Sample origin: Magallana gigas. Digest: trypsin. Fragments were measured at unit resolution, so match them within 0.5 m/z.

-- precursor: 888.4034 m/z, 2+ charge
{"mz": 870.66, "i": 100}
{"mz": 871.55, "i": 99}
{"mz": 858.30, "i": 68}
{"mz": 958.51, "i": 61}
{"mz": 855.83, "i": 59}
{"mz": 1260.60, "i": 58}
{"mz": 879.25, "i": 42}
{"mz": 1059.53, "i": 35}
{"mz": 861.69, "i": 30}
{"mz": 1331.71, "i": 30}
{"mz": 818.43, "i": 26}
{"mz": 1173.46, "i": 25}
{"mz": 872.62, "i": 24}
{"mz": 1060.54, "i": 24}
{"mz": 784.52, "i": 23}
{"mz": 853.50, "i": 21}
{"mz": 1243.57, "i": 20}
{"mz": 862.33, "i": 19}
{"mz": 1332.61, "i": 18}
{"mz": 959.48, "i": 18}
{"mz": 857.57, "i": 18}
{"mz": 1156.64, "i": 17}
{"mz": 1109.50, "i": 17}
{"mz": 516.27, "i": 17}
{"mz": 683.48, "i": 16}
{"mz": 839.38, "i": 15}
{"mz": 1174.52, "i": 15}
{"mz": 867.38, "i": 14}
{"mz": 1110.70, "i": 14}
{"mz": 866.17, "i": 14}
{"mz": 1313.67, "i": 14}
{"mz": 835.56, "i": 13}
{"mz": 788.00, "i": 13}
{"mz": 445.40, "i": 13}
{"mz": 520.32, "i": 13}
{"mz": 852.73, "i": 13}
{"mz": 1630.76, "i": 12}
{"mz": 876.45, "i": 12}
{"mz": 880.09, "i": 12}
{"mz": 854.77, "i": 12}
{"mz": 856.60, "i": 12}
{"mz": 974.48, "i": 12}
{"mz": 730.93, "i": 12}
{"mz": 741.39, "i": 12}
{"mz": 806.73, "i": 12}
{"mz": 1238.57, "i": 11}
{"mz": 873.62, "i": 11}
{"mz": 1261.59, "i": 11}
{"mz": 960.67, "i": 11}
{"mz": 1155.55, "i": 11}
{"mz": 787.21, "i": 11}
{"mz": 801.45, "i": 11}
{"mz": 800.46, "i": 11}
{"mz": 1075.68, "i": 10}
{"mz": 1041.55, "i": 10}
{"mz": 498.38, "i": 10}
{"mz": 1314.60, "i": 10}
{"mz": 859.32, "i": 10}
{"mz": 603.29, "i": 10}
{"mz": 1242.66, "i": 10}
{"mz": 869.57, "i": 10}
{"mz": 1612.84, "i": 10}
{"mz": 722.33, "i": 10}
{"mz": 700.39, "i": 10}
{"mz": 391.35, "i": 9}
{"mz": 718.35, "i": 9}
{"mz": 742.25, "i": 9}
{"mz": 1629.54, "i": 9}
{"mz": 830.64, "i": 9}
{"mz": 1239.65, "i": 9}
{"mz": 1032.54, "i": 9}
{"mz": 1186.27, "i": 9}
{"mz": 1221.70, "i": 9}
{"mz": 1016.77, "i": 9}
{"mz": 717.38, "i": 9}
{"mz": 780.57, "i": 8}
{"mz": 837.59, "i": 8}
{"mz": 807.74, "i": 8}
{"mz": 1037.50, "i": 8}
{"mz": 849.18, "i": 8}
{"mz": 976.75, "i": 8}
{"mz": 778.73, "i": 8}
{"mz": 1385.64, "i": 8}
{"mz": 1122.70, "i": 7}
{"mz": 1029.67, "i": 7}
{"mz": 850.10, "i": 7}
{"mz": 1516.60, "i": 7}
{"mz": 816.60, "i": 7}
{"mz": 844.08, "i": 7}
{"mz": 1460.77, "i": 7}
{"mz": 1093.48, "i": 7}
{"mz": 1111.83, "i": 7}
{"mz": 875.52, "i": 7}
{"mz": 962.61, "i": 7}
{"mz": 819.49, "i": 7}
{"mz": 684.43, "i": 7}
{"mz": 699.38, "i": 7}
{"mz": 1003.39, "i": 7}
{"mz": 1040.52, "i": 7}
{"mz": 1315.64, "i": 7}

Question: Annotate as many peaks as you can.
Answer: y3 +MLK (391.35); y4 +E (520.32); y5 +Y (683.48); y6 +T (784.52); y8 +SS (958.51); y9 +T (1059.53); y10 +N (1173.46); y11 +S (1260.60); y12 +A (1331.71); y13 +E (1460.77); y13^2 (730.93); b4 (445.40); b5 +A (516.27); b6 +S (603.29); b7 +N (717.38); b8 +T (818.43); b11 +SST (1093.48); b13 +YE (1385.64); b14 +M (1516.60); y7-18 (853.50); y9-18 (1041.55); y10-18 (1155.55); y11-18 (1242.66); y11-17 (1243.57); y12-18 (1313.67); b5-18 (498.38); b7-18 (699.38); b7-17 (700.39); b8-18 (800.46); b8-17 (801.45); b10-18 (974.48); b12-18 (1238.57); precursor-18^2 (879.25); y5 iso1 (684.43); b8 iso1 (819.49); y8 iso1 (959.48); y9 iso1 (1060.54); y10 iso1 (1174.52); b12-18 iso1 (1239.65); y11 iso1 (1261.59); y12 iso1 (1332.61)

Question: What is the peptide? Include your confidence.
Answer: {"DSLEASNTSSTYEMLK": "99%"}